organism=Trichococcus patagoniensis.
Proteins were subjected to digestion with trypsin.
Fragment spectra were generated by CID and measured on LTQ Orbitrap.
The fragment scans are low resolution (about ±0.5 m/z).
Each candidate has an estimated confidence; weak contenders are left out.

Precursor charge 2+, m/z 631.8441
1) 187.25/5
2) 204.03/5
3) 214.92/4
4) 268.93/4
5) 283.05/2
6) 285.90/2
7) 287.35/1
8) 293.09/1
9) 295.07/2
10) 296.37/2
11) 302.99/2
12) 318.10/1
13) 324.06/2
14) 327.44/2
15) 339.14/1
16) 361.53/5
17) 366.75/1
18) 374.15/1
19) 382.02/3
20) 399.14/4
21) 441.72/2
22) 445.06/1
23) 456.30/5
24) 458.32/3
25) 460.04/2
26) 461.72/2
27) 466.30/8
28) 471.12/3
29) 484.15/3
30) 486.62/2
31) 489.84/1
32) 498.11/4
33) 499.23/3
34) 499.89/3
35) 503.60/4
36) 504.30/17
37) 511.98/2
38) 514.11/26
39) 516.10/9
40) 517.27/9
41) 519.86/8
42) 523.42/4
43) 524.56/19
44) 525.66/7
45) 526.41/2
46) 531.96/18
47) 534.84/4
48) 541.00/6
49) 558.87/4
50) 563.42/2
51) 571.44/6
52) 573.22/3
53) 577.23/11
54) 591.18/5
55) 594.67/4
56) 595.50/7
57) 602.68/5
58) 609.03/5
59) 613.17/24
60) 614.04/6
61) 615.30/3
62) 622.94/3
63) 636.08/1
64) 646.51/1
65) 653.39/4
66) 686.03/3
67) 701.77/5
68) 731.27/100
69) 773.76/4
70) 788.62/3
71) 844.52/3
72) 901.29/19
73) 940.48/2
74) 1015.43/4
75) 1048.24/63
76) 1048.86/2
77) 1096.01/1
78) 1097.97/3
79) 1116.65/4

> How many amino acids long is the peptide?
Length: 12 residues.

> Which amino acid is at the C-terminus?
Lysine (K)

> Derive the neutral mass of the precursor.
Take the m/z, subtract 1.00728, multiply what remains by 2, and you get 1261.674 Da.

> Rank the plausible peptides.
TIFGIPGMEGLK
Posterior probability: 99%
Other contenders: none found

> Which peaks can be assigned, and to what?
| m/z | ion |
|---|---|
| 214.92 | b2 |
| 504.30 | a5 |
| 514.11 | b5-H2O |
| 516.10 | y10-H2O 2+ or y10-NH3 2+ |
| 524.56 | y10 2+ |
| 531.96 | b5 |
| 577.23 | y5 |
| 731.27 | y7 |
| 901.29 | y9 |
| 1048.24 | y10 |

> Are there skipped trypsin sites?
Missed cleavages: none.

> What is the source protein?
HAD superfamily hydrolase (TIGR01549 family) (C8U37_12530, A0A2T5IAZ8), residues 43 to 54.

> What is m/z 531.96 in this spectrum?
The m/z 531.96 peak is b5, meaning the first 5 residues (TIFGI), charge 1+.

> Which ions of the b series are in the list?
b2 and b5.